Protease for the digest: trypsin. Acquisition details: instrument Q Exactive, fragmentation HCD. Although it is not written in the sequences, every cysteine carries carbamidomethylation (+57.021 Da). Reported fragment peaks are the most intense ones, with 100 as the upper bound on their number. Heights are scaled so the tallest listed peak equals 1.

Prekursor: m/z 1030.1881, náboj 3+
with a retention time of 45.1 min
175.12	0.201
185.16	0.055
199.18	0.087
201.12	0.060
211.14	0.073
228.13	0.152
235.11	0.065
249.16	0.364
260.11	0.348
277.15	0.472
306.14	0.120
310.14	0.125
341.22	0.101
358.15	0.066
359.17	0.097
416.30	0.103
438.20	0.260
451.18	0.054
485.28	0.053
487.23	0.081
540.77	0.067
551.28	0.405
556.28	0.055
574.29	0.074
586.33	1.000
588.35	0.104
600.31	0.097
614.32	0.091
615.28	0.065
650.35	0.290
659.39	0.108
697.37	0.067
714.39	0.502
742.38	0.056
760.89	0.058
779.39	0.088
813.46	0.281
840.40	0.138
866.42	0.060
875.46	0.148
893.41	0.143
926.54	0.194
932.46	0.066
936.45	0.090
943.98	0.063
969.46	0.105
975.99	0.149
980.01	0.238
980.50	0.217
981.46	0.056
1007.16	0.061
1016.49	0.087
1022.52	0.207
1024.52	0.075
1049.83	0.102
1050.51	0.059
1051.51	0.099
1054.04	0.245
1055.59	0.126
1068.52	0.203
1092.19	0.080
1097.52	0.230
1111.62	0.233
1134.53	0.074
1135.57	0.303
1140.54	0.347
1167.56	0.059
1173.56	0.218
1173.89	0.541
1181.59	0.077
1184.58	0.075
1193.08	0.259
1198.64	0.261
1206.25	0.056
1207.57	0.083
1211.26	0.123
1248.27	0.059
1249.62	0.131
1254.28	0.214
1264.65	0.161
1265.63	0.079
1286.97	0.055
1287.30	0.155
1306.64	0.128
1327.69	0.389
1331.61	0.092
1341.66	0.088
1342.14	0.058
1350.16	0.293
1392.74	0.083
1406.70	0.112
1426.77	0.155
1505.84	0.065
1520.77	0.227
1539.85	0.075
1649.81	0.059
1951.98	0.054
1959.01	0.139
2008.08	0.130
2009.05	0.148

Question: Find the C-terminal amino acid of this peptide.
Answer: Arginine (R)

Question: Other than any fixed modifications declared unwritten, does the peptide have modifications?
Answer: No modifications to list.

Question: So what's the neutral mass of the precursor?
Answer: The neutral mass is 3087.542 Da, from (m/z − 1.00728) × 3.

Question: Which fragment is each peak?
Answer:
y1 +R: 175.12
y3 +LK: 416.30
y5 +GD: 588.35
y6 +A: 659.39
y8 +SE: 875.46
y9 +F: 1022.52
y11 +EL: 1264.65
y12 +K: 1392.74
y13 +I: 1505.84
y16^2 +NED: 932.46
y17^2 +S: 975.99
y19^2 +GV: 1054.04
y20^2 +Y: 1135.57
y21^2 +D: 1193.08
y22^2 +L: 1249.62
y23^2 +N: 1306.64
y24^2 +S: 1350.16
y25^2 +I: 1406.70
b2 +LY: 277.15
y21-NH3^2: 1184.58
y24-NH3^2: 1341.66
b5-NH3: 574.29
a2: 249.16
p-NH3^3: 1024.52

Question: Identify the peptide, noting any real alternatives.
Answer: LYISNLDYGVSNEDIKELFSEAGDLKR, probability 99%